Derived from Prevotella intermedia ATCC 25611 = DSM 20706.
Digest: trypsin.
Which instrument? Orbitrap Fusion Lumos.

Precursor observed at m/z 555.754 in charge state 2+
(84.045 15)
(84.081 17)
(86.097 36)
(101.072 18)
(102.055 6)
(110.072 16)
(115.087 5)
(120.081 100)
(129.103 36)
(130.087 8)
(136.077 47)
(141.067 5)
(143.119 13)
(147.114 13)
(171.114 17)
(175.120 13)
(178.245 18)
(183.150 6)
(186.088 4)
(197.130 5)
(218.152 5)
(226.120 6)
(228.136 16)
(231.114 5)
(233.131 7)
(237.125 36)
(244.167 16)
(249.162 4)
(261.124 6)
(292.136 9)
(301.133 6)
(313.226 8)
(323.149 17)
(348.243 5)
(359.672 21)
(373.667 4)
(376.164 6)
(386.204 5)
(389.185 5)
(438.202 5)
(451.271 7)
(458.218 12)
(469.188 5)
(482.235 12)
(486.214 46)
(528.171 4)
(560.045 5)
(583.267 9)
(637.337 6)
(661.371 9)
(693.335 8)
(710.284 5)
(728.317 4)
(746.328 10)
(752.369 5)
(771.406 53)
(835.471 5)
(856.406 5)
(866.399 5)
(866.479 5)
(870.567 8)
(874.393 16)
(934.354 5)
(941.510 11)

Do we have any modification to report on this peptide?
No modifications to list.

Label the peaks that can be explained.
y2+ (237.125), b2+ (186.088), b3+ (323.149), b4+ (486.214), b5+ (583.267), b5++ (292.136), b6+ (746.328), b6++ (373.667), b7+ (874.393), b4-NH3+ (469.188), b6-H2O+ (728.317), a4+ (458.218), int. PYQ (389.185), Q-NH3 immonium (84.045), Q immonium (101.072), H immonium (110.072), F immonium (120.081), Y immonium (136.077)

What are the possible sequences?
ANHYPYQFA (98%)

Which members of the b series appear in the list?
b2, b3, b4, b5, b6 and b7.

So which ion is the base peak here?
m/z 120.081 is assigned as F immonium, that is, the immonium ion of phenylalanine.

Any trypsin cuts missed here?
Missed cleavages: none.

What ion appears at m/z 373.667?
The signal at m/z 373.667 is annotated b6++: the first 6 residues (ANHYPY), charge 2+.